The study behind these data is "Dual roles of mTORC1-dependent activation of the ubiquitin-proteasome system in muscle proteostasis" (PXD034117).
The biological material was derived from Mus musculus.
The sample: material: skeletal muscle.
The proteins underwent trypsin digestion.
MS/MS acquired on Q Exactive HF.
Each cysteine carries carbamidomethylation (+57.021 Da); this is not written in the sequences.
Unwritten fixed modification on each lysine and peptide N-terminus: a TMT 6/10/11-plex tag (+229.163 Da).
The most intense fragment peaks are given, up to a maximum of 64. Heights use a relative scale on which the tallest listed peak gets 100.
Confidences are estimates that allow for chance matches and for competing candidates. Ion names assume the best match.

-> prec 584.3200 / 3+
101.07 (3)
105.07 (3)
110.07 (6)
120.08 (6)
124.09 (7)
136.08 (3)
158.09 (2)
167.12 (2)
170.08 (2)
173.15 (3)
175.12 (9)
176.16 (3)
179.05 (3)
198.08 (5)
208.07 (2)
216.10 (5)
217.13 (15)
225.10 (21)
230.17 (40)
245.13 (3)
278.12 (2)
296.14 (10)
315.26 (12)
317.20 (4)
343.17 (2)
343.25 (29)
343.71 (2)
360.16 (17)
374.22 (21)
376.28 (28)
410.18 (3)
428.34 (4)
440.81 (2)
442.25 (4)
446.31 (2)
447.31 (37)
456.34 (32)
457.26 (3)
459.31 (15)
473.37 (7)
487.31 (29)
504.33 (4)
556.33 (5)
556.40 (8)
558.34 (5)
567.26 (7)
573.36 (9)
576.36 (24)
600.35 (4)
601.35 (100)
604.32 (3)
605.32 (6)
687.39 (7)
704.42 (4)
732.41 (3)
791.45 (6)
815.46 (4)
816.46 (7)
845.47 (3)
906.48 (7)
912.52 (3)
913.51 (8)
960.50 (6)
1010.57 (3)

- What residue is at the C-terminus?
  It is lysine (K).

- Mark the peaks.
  [(601.35, "b4+"), (230.17, "whole tag"), (447.31, "y2+"), (487.31, "b3+"), (376.28, "y1+"), (576.36, "y3+"), (374.22, "b2+"), (360.16, "internal-PFD"), (459.31, "a3+"), (217.13, "internal-PF-CO"), (573.36, "a4+"), (687.39, "y4-NH3+"), (906.48, "y6+"), (120.08, "F immonium"), (791.45, "y5+"), (960.50, "b7+"), (558.34, "y3-H2O+"), (216.10, "internal-SQ"), (704.42, "y4+"), (317.20, "b1+"), (245.13, "internal-PF"), (101.07, "Q immonium"), (845.47, "b6+"), (343.71, "y4-H2O++")]

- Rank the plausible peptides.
  SGINPFDSQEAK
Match probability: 99%

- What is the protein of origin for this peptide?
  COP9 signalosome complex subunit 2 (Cops2, P61202), residues 289 to 300.

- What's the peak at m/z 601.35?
  m/z 601.35 is assigned as b4+, that is, the first 4 residues (SGIN), charge 1+.